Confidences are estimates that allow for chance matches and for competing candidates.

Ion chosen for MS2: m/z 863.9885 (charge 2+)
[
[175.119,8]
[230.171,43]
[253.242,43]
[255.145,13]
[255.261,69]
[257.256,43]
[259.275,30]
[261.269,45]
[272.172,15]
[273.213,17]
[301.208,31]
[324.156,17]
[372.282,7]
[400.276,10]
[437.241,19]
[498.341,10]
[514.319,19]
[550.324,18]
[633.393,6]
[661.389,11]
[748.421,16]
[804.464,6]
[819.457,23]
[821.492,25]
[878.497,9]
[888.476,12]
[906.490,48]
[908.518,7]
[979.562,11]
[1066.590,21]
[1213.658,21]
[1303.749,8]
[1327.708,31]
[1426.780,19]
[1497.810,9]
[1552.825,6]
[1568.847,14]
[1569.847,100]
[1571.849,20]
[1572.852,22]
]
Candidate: [+229.1629]-AVNFSASPPEIIPR
Posterior probability: 0.99
Molecular formula: C76[13C]4H128N19[15N]O22
Monoisotopic mass: 1725.9617 Da
Precursor error: +0.5 ppm
Matched intensity: 55%
Bonds covered: 10 of 13
Source protein: Uncharacterized protein (MGAL_10B072946, A0A8B6GGX9)
Position in protein: 690-703
Labelled peaks: y1 (175.119), y2 (272.172), y4 (498.341), y7 (821.492), y8 (908.518), y9 (979.562), y10 (1066.590), y11 (1213.658), y12 (1327.708), y13 (1426.780), b1 (301.208), b2 (400.276), b3 (514.319), b4 (661.389), b5 (748.421), b6 (819.457), b7 (906.490), y2-NH3 (255.145), y7-NH3 (804.464), b7-H2O (888.476), a1 (273.213), a2 (372.282), a4 (633.393), a7 (878.497), int(PPE) (324.156), int(PPEI) (437.241), int(PPEII) (550.324), tag ion (230.171)

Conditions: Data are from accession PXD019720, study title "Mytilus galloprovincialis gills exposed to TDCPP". The sample was obtained from Mytilus galloprovincialis. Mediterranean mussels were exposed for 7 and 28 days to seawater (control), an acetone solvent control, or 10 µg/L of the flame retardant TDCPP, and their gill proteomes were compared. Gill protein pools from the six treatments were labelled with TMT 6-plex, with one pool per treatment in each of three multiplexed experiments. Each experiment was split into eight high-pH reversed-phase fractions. The sample: run type: fraction series; material: gills; mixed conditions: control, solvent control (acetone) and TDCPP 10 µg/L at 7 and 28 days; extract: high pH reversed-phase peptide fraction; fraction: fraction 6. The protein sample was treated with trypsin for digestion. Run on LTQ Orbitrap Elite.